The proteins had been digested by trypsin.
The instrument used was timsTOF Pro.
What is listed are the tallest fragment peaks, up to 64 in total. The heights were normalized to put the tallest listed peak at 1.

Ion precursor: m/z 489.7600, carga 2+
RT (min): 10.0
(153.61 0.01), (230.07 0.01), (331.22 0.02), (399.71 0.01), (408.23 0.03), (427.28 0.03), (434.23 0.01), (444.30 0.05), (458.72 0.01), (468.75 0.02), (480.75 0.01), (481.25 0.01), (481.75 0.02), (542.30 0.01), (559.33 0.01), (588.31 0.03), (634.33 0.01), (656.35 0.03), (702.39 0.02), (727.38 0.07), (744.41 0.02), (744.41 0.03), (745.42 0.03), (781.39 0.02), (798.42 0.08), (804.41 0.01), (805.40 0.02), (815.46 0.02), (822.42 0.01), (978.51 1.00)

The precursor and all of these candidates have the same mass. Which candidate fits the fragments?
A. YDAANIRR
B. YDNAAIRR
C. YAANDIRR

C
The b and y ion matches total 5 for A, 5 for B and 7 for C.

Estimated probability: 0.99
Peak assignments: 978.51 = p | 798.42 = y7-17 | 727.38 = y6-17 | 444.30 = y3 | 656.35 = y5-17 | 427.28 = y3-17 | 408.23 = y7^2+ | 744.41 = y6 | 815.46 = y7 | 331.22 = y2 | 542.30 = y4-17 | 481.25 = p-17^2+ | 559.33 = y4 | 804.41 = b7 | 399.71 = y7-17^2+ | 480.75 = p-18^2+